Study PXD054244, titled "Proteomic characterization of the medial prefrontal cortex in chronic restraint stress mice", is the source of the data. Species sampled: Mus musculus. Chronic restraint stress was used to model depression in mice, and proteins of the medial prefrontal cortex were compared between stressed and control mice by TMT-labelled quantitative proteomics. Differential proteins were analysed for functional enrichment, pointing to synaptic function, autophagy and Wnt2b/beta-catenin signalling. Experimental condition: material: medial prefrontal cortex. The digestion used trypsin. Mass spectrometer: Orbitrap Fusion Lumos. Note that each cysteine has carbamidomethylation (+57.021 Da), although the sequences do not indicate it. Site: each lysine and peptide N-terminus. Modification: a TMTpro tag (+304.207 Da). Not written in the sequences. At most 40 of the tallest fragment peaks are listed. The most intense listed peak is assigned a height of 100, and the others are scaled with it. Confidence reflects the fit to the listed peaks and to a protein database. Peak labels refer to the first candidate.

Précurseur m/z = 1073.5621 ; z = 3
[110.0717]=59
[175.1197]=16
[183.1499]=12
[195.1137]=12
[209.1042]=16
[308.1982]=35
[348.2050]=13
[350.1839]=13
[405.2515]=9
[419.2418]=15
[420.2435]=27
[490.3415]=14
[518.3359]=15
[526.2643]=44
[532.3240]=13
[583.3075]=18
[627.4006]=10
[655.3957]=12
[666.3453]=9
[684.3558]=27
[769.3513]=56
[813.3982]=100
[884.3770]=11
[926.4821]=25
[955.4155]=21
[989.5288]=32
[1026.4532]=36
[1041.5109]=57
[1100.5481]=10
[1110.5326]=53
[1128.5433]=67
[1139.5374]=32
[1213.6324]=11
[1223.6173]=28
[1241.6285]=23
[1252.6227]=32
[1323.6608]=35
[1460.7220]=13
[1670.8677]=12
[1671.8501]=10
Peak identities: 110.07 is immonium H | 175.12 is y1 | 195.11 is internal PP | 209.10 is internal HA | 308.20 is internal IPP | 348.21 is internal PLH | 405.25 is internal PPLP | 419.24 is internal PLHA | 420.24 is b1 | 518.34 is internal PPLPL | 526.26 is y4 | 532.32 is internal PLHAL | 583.31 is b2 | 655.40 is internal PPLPLH | 666.35 is b3-H2O | 684.36 is b3 | 769.35 is y6 | 813.40 is b4 | 884.38 is y7 | 926.48 is b5 | 955.42 is y8 | 989.53 is y18^2+ | 1026.45 is y9 | 1041.51 is b6 | 1100.55 is a7 | 1110.53 is b7-H2O | 1128.54 is b7 | 1139.54 is y10 | 1213.63 is a8 | 1223.62 is b8-H2O | 1241.63 is b8 | 1252.62 is y11 | 1323.66 is y12 | 1460.72 is y13 | 1670.87 is y15
Match: DYTEIDSIPPLPLHALLAADQDTSYR (confidence 99%)
Modifications: only the fixed ones
Elemental formula: C138[13C]7H225N33[15N]2O47
Precursor mass error: +5.5 ppm
Explained intensity: 94%
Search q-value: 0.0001
Protein match: DmX-like protein 2 (Dmxl2, Q8BPN8)
Residues: 1418-1443